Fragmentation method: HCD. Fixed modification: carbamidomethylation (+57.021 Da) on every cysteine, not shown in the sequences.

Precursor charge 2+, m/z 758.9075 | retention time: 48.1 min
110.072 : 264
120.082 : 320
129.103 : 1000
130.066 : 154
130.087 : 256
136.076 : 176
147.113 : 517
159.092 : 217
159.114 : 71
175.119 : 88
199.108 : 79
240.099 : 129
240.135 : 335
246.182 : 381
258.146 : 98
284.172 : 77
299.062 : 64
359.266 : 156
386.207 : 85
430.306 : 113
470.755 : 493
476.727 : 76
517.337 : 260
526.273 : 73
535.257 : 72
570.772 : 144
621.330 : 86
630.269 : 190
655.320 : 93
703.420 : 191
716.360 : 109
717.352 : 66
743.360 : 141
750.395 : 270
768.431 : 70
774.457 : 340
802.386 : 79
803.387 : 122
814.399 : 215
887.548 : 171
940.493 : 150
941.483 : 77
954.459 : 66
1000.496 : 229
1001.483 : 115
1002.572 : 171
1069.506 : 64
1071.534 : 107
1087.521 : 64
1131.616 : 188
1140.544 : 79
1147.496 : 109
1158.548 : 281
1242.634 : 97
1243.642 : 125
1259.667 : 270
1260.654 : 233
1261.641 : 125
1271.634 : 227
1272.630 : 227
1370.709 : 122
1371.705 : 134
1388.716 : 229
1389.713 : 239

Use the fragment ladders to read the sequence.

The precursor, m/z 758.9075 with charge state 2+, has neutral mass 1515.800 Da.

For the y series, read from the C-terminus and start from water plus a proton (19.018):
y1 147.113: +128.095 = K
y2 246.182: +99.069 = V
y3 359.266: +113.084 = L/I
y4 430.306: +71.040 = A
y5 517.337: +87.031 = S
y6 703.420: +186.083 = W
y7 774.457: +71.037 = A
y8 887.548: +113.091 = L/I
y9 1002.572: +115.024 = D
y10 1131.616: +129.044 = E
y11 1259.667: +128.051 = Q
y12 1388.716: +129.049 = E
The whole peptide (MH+) lies 128.09 above the last y ion, matching K

b series from the N-terminal end, starting value H+ (1.007):
b2 258.146: +257.139 = possibly E + K, or R + T (order not shown)
b3 386.207: +128.061 = Q
b5 630.269: +244.062 = possibly D + E (order not shown)
b6 743.360: +113.091 = L/I
b7 814.399: +71.039 = A
b9 1087.521: +273.122 = possibly C(+57.02) + L/I, or S + W (order not shown)
b10 1158.548: +71.027 = A
b11 1271.634: +113.086 = L/I
b12 1370.709: +99.075 = V
From the final b ion to the whole peptide (MH+ minus water): 128.09 = K

Assigned peptide KEQEDIAWSALVK, theoretical mass 1515.793 Da. The mass differences alone cannot distinguish L from I.

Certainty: 0.99
Peak labels: 129.103 -> y1-H2O | 130.087 -> y1-NH3 | 147.113 -> y1 | 159.092 -> immonium W | 240.135 -> b2-H2O | 246.182 -> y2 | 258.146 -> b2 | 359.266 -> y3 | 386.207 -> b3 | 430.306 -> y4 | 517.337 -> y5 | 535.257 -> b9-H2O++ | 570.772 -> b10-H2O++ | 621.330 -> y11-H2O++ | 630.269 -> b5 | 703.420 -> y6 | 743.360 -> b6 | 750.395 -> precursor-NH3++ | 774.457 -> y7 | 814.399 -> b7 | 887.548 -> y8 | 1002.572 -> y9 | 1069.506 -> b9-H2O | 1087.521 -> b9 | 1131.616 -> y10 | 1140.544 -> b10-H2O | 1158.548 -> b10 | 1242.634 -> y11-NH3 | 1243.642 -> a11 | 1259.667 -> y11 | 1271.634 -> b11 | 1272.630 -> b11 isotope | 1370.709 -> b12 | 1371.705 -> y12-NH3 | 1388.716 -> y12 | 1389.713 -> y12 isotope